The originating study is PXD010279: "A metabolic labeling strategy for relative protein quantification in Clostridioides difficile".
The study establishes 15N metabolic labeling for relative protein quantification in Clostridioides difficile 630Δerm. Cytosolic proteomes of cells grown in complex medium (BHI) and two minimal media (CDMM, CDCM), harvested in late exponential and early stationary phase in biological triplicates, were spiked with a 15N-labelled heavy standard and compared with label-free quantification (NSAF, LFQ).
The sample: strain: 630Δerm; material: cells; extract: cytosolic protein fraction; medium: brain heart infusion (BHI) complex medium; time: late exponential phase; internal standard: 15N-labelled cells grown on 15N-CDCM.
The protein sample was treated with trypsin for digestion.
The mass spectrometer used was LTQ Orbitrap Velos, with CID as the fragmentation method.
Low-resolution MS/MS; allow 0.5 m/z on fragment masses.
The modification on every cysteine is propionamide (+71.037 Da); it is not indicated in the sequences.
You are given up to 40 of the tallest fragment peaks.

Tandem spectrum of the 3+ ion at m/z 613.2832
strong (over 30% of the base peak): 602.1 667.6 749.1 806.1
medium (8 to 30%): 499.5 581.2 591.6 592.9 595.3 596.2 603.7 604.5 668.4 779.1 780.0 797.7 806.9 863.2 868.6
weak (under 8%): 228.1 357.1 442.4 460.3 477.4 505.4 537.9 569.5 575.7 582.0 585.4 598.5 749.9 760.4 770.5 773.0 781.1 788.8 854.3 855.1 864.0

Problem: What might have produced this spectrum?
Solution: LNNYGDYDLSEEHLR (confidence 0.99)

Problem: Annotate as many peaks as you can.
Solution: b2 at 228.1; y7 2+ at 442.4; b4 at 505.4; y9 2+ at 581.2; y11 2+ at 667.6; y12 2+ at 749.1; y6 at 770.5; y13 2+ at 806.1; y14 2+ at 863.2

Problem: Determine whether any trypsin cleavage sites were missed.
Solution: No missed sites.

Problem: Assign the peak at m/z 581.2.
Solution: m/z 581.2, ion y9 2+, the last 9 residues (YDLSEEHLR), charge 2+.

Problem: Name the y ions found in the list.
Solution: y6, y7, y9, y11, y12, y13 and y14.

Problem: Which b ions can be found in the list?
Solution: b2 and b4.